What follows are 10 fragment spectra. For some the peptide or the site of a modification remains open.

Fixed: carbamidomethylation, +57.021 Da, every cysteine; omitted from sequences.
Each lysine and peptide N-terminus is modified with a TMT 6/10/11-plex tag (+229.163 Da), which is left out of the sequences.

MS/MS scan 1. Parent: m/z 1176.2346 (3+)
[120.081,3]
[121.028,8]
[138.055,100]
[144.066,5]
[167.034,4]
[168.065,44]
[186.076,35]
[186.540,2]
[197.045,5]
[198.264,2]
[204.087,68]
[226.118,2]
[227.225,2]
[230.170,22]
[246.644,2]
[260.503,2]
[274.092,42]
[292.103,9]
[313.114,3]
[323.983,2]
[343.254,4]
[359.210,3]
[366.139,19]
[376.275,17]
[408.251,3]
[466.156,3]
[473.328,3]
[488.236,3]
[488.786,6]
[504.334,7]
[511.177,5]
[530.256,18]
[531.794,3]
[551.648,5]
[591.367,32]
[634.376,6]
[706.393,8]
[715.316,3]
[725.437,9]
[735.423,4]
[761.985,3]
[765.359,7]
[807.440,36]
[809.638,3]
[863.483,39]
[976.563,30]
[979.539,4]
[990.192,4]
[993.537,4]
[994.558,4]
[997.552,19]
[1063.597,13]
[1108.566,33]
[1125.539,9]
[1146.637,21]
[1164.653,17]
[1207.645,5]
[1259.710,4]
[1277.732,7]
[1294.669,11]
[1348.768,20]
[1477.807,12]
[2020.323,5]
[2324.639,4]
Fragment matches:
* 120.081 = immonium F
* 230.170 = tag ion
* 343.254 = b(1)
* 376.275 = y(1)
* 504.334 = y(2)
* 591.367 = y(3)
* 634.376 = b(4)
* 706.393 = y(4)
* 735.423 = b(5)
* 807.440 = y(5)
* 863.483 = b(6)
* 976.563 = b(7)
* 993.537 = y(7)
* 1063.597 = b(8)
* 1108.566 = y(8)
* 1146.637 = b(9)-H2O
* 1164.653 = b(9)
* 1207.645 = y(9)
* 1259.710 = b(10)-H2O
* 1277.732 = b(10)
* 1294.669 = y(10)
* 1348.768 = b(11)
* 1477.807 = b(12)
Suggested sequence: LFSGTQISTIAESEDS[Phospho]QESVDSVTDSQK (favoured, 65%) or LFSGTQISTIAES[Phospho]EDSQESVDSVTDSQK (outside chance, 30%)
Measured neutral mass: 3525.682 Da

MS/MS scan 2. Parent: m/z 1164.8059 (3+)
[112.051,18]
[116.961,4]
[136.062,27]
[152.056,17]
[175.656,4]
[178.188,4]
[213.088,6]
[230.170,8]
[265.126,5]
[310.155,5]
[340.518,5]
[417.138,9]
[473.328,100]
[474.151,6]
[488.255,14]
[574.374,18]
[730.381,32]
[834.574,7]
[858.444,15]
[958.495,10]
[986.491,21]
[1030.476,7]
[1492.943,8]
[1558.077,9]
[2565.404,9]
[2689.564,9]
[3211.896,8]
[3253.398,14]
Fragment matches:
* 230.170 = tag ion
* 473.328 = y(2)
* 488.255 = b(2)
* 574.374 = y(3)
* 730.381 = b(4)
* 858.444 = b(5)
* 986.491 = b(6)
Suggested sequence: EELEQQT[Phospho]DGDCEEDEEEENDGETPK (probable, 85%) or EELEQQTDGDCEEDEEEENDGET[Phospho]PK (outside chance, 5%)
Modified residues: phosphorylation on T7
Formula: C130[13C]8H213N32[15N]2O67PS
Error: -0.4 ppm
Bond coverage: 6 of 24
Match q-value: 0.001
Measured neutral mass: 3491.396 Da
Stretches of unproven order: E1-E2, L3-E4, T7-E22, P24-K25

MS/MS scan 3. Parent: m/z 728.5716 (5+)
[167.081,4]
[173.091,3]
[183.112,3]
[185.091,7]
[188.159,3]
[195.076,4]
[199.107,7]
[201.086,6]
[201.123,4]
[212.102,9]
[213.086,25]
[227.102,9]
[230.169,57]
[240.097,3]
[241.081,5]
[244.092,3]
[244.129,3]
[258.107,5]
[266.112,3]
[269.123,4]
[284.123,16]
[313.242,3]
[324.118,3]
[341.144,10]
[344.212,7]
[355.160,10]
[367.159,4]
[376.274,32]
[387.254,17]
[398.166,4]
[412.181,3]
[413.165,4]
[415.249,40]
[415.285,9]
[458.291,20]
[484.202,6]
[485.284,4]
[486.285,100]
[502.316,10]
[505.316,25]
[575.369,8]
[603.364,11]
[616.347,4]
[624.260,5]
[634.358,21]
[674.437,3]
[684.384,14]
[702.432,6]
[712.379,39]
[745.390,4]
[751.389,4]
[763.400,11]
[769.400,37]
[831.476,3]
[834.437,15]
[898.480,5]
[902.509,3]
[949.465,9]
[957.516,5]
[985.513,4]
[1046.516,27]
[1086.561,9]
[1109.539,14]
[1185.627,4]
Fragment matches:
* 173.091 = internal EA-CO
* 183.112 = internal VT-H2O
* 185.091 = internal PD-CO
* 199.107 = internal PE-CO
* 201.086 = internal EA
* 201.123 = internal VT
* 212.102 = internal PN
* 213.086 = internal PD
* 227.102 = internal PE
* 230.169 = tag ion
* 240.097 = internal EQ-H2O
* 244.092 = internal NE
* 258.107 = internal EQ
* 266.112 = internal PEG-H2O
* 269.123 = internal GPN
* 284.123 = internal PEG
* 341.144 = internal PNE
* 344.212 = b(2)
* 355.160 = internal PEQ
* 376.274 = y(1)
* 387.254 = a(3)
* 398.166 = internal EGPN
* 412.181 = internal PNEA
* 413.165 = internal PDAE
* 415.249 = b(3)
* 415.285 = internal GK
* 458.291 = a(4)
* 484.202 = internal PEQE
* 486.285 = b(4)
* 502.316 = internal SGK
* 505.316 = y(2)
* 603.364 = internal TSGK
* 616.347 = y(3)-H2O
* 624.260 = internal PEGPNE
* 634.358 = y(3)
* 684.384 = a(6)
* 712.379 = b(6)
* 745.390 = y(4)-H2O
* 751.389 = b(7)-H2O
* 763.400 = y(4)
* 769.400 = b(7)
* 834.437 = y(5)
* 949.465 = y(6)
* 1046.516 = y(7)
* 1109.539 = b(10)
Suggested sequence: GGAAPEGPNEAEVTSGKPEQEVPDAEEEK (probable, 90%)
Modified residues: only the fixed ones
Formula: C146[13C]12H251N36[15N]3O58
Error: +0.3 ppm
Bond coverage: 13 of 28
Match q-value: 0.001
Measured neutral mass: 3637.822 Da
Stretches of unproven order: G1-G2, P5-E6, P8-E10, A11-V22

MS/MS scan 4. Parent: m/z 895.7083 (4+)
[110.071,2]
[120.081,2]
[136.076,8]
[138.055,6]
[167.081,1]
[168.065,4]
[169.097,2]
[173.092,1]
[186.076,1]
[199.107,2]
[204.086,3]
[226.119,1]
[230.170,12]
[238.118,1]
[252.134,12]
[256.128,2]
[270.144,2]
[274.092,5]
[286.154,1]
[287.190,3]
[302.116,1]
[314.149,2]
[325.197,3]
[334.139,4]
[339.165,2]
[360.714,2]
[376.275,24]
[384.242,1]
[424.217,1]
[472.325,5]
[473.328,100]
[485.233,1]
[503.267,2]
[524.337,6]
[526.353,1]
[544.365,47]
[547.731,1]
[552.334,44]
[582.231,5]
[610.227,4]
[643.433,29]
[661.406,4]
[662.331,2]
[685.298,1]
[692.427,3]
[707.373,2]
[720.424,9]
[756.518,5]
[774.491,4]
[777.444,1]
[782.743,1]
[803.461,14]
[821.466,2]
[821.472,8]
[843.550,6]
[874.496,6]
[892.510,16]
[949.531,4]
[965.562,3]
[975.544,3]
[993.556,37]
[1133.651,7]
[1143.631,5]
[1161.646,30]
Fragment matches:
* 120.081 = immonium F
* 136.076 = immonium Y
* 169.097 = internal PA
* 173.092 = internal AT
* 199.107 = internal TP
* 230.170 = tag ion
* 238.118 = internal PSA-H2O
* 252.134 = internal PAT-H2O
* 256.128 = internal PSA
* 270.144 = internal PAT
* 287.190 = b(1)
* 376.275 = y(1)
* 384.242 = b(2)
* 473.328 = y(2)
* 485.233 = internal PSATAG
* 524.337 = a(4)
* 526.353 = y(3)-H2O
* 544.365 = y(3)
* 552.334 = b(4)
* 610.227 = internal PTS[Phospho]PF
* 643.433 = y(4)
* 692.427 = a(6)
* 720.424 = b(6)
* 756.518 = y(5)
* 803.461 = b(7)-H2O
* 821.472 = b(7)
* 843.550 = y(6)
* 874.496 = b(8)-H2O
* 892.510 = b(8)
* 965.562 = a(9)
* 975.544 = b(9)-H2O
* 993.556 = b(9)
* 1133.651 = a(11)
* 1143.631 = b(11)-H2O
* 1161.646 = b(11)
Suggested sequence: GPPAPATATPAPTS[Phospho]PFPSATAGSMTYSLVAPK (uncertain, 40%) or GPPAPATATPAPTSPFPSATAGSMTY[Phospho]SLVAPK (outside chance, 10%) or GPPAPATATPAPTSPFPSATAGS[Phospho]MTYSLVAPK (outside chance, 10%) or GPPAPATATPAPTSPFPS[Phospho]ATAGSMTYSLVAPK (outside chance, 10%) or another sequence or form (outside chance, 30%)
Measured neutral mass: 3578.804 Da

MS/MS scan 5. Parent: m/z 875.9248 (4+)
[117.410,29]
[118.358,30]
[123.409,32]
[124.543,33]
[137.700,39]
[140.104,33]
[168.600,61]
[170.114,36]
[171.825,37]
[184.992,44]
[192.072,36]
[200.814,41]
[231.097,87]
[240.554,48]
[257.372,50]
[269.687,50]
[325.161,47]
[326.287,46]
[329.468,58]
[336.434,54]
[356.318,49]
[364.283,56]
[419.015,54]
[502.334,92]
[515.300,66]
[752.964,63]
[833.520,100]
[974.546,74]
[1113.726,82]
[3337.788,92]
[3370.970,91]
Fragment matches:
* 502.334 = y(4)
* 515.300 = b(3)
* 974.546 = y(8)
Suggested sequence: VADEDDVDNEEAALLHEEATMTIEELLTR (uncertain, 60%) or another sequence or form (uncertain, 40%)
Measured neutral mass: 3499.670 Da

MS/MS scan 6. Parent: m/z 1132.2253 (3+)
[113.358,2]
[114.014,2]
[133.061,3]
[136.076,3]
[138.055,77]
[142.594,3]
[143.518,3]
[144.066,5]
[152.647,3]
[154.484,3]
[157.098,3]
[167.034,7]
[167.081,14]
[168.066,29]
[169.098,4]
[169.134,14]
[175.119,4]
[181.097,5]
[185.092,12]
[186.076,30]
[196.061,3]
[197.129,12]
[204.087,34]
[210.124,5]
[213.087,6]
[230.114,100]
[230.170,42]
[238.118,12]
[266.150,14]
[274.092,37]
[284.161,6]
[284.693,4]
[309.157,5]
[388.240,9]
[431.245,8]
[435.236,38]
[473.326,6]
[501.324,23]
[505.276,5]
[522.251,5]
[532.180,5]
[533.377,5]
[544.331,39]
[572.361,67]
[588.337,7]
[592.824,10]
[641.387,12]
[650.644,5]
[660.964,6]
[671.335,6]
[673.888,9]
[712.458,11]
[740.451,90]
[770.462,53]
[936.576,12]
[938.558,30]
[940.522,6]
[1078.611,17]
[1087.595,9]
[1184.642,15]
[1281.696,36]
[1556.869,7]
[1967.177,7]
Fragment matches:
* 136.076 = immonium Y
* 175.119 = y(1)
* 230.170 = tag ion
* 431.245 = b(2)
* 435.236 = y(3)
* 544.331 = b(3)
* 592.824 = y(10)²⁺
* 641.387 = b(4)
* 712.458 = a(5)
* 740.451 = b(5)
* 936.576 = b(7)
* 1087.595 = y(9)
* 1184.642 = y(10)
* 1281.696 = y(11)
* 1556.869 = b(12)
Suggested sequence: NSLPVPVLETYNTCDT[Phospho]PPPLNNLTPYR (uncertain, 55%) or NSLPVPVLETY[Phospho]NTCDTPPPLNNLTPYR (outside chance, 20%) or NSLPVPVLET[Phospho]YNTCDTPPPLNNLTPYR (outside chance, 10%) or another sequence or form (outside chance, 15%)
Measured neutral mass: 3393.654 Da

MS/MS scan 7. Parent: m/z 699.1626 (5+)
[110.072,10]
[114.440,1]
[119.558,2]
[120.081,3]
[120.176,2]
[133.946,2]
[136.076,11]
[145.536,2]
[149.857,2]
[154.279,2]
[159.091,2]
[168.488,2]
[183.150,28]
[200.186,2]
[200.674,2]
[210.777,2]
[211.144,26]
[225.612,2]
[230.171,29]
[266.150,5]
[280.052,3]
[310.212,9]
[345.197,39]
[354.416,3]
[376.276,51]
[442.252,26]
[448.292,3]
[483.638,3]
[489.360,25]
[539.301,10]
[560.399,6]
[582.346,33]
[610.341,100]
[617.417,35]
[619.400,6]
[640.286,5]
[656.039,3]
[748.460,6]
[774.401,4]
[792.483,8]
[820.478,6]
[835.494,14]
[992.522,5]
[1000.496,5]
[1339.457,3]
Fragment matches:
* 120.081 = immonium F
* 230.171 = tag ion
* 266.150 = internal PPA
* 345.197 = b(1)
* 376.276 = y(1)
* 442.252 = b(2)
* 539.301 = b(3)
* 582.346 = a(4)
* 610.341 = b(4)
* 1000.496 = b(8)
Suggested sequence: DPPAASTMQVLLLTSAEDLDCTPGFQQK (uncertain, 60%) or another sequence or form (uncertain, 40%)
Measured neutral mass: 3490.777 Da

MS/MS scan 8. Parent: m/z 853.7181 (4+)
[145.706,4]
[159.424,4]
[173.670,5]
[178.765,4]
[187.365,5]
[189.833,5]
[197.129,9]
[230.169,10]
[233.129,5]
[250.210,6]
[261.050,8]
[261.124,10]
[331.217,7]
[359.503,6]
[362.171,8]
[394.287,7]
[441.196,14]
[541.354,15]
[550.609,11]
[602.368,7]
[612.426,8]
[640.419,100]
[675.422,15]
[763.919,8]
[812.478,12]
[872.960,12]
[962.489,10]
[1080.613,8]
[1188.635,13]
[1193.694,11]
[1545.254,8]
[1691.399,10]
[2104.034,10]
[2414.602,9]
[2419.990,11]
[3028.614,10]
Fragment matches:
* 197.129 = internal VP
* 230.169 = tag ion
* 233.129 = internal PY-CO
* 261.124 = internal PY
* 331.217 = b(1)
* 362.171 = internal PYT
* 441.196 = internal PVED
* 541.354 = b(3)
* 612.426 = a(4)
* 640.419 = b(4)
* 675.422 = y(4)
* 763.919 = y(12)²⁺
* 812.478 = y(5)
* 872.960 = y(14)²⁺
* 1080.613 = b(8)
* 1193.694 = b(9)
Suggested sequence: TPIVPVEDLPYTLSMVATIDSQHGIEK (probable, 90%)
Modified residues: only the fixed ones
Formula: C148[13C]8H253N33[15N]2O47S
Error: +0.6 ppm
Bond coverage: 9 of 26
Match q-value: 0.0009
Measured neutral mass: 3410.843 Da
Stretches of unproven order: P2-I3, P5-D8, P10-L13, S14-M15, V16-Q22, G24-K27

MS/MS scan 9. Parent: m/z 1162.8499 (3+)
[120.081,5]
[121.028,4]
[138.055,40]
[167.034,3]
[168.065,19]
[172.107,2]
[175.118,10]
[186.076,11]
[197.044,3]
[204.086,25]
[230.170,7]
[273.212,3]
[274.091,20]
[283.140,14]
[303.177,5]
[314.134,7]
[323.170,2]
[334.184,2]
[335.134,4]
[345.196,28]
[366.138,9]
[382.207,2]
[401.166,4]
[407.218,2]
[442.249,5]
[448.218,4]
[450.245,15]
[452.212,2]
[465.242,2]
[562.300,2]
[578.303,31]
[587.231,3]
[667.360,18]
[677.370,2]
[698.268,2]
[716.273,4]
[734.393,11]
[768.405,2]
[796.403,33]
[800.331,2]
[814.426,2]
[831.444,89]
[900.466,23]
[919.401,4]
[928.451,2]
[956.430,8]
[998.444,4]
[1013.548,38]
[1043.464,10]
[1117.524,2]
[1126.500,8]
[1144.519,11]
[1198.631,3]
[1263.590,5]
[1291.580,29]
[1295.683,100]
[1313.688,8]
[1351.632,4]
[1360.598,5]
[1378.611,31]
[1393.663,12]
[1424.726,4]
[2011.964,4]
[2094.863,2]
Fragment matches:
* 120.081 = immonium F
* 175.118 = y(1)
* 230.170 = tag ion
* 283.140 = internal PGQ
* 303.177 = y(2)
* 314.134 = internal PTD
* 323.170 = internal PPQ
* 345.196 = b(1)
* 382.207 = internal PGVQ
* 401.166 = internal SPTD
* 442.249 = b(2)
* 450.245 = y(3)
* 452.212 = internal PPQE
* 578.303 = y(4)
* 587.231 = internal PTDSGE
* 667.360 = b(4)
* 677.370 = y(5)
* 734.393 = y(6)
* 768.405 = a(5)
* 796.403 = b(5)
* 814.426 = y(7)-NH3
* 831.444 = y(7)
* 900.466 = y(8)-H3PO4
* 956.430 = b(6)
* 998.444 = y(8)
* 1013.548 = y(9)-H3PO4
* 1043.464 = b(7)
* 1126.500 = b(8)-H2O
* 1144.519 = b(8)
* 1198.631 = y(11)-H3PO4
* 1263.590 = a(9)
* 1291.580 = b(9)
* 1295.683 = y(12)-H3PO4
* 1360.598 = b(10)-H2O
* 1378.611 = b(10)
* 1393.663 = y(12)
* 1424.726 = y(13)-H3PO4
Suggested sequence: DPPQECSTFSPTDSGEEPGQLS[Phospho]PGVQFQR (secure, 99%)
Modified residues: phosphorylation on S22
Formula: C142[13C]4H222N38[15N]O56PS
Error: -0.2 ppm
Bond coverage: 18 of 28
Measured neutral mass: 3485.528 Da
Stretches of unproven order: P3-Q4, P11-E17, P18-L21

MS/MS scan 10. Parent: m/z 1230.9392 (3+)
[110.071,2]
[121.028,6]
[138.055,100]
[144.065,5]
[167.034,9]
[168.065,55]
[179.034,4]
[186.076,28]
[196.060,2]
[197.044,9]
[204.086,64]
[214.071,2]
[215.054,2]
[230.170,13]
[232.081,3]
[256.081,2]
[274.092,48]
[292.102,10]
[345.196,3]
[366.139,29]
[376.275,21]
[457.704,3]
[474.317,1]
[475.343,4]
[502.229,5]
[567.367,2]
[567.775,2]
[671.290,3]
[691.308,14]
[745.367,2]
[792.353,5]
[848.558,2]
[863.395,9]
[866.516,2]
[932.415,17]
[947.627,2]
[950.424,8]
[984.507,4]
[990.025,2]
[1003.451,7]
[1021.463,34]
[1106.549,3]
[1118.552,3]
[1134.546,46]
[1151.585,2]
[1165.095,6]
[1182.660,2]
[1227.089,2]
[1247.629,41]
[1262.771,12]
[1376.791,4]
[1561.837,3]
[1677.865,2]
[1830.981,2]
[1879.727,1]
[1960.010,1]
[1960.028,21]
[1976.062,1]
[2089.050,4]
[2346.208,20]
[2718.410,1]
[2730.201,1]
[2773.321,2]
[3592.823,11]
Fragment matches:
* 230.170 = tag ion
* 345.196 = b(1)
* 376.275 = y(1)
* 474.317 = y(4)²⁺
* 567.367 = y(6)²⁺
* 691.308 = b(5)
* 792.353 = b(6)
* 848.558 = y(3)
* 863.395 = b(7)
* 932.415 = b(8)-H2O
* 947.627 = y(4)
* 950.424 = b(8)
* 1003.451 = b(9)-H2O
* 1021.463 = b(9)
* 1106.549 = a(10)
* 1134.546 = b(10)
* 1247.629 = b(11)
* 1262.771 = y(7)
* 1561.837 = y(10)-H3PO4
* 1960.028 = y(14)-H3PO4
* 2346.208 = y(18)-H3PO4
Suggested sequence: DSGSDTASAIIPSTTPSVDS[Phospho]DDESVVKDK (outside chance, 35%) or DSGSDTASAIIPSTTPS[Phospho]VDSDDESVVKDK (outside chance, 25%) or DSGSDTASAIIPSTT[Phospho]PSVDSDDESVVKDK (outside chance, 20%) or DSGSDTASAIIPST[Phospho]TPSVDSDDESVVKDK (outside chance, 5%)
Measured neutral mass: 3689.796 Da

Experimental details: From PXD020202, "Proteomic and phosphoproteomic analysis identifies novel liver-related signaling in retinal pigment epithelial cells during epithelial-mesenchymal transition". organism=Homo sapiens. Protease: trypsin. Instrument for these spectra: Q Exactive. Note that fragments of known charge are reported as if singly charged.